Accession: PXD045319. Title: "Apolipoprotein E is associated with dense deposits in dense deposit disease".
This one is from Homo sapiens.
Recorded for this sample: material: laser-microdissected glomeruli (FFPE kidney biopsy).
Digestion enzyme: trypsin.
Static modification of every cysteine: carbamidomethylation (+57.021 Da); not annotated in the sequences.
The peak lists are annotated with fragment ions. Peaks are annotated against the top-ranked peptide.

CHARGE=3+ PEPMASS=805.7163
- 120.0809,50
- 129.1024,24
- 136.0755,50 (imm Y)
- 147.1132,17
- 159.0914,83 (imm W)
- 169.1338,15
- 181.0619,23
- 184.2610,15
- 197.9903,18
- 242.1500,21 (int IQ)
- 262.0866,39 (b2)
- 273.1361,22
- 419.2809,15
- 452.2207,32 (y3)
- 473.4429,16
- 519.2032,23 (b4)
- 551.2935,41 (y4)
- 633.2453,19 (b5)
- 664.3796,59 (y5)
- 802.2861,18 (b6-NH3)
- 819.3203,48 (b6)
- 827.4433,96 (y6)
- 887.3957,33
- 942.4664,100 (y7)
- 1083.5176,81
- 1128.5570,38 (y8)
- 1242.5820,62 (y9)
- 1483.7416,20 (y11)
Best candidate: NM[Oxidation]AWNWIQLNWDYLVNRY, probability 99%
Modified residues: oxidation on M2
Formula: C113H155N29O29S
Error: +0.2 ppm
Protein: Glutamyl aminopeptidase (ENPEP, Q07075)
Position in protein: 865-882
Taxon: Homo sapiens
Observed mass: 2414.127 Da
Termini: one end was not made by the enzyme
Stretches of unproven order: N1-M2, A3-W4, Q8-L9, N16-Y18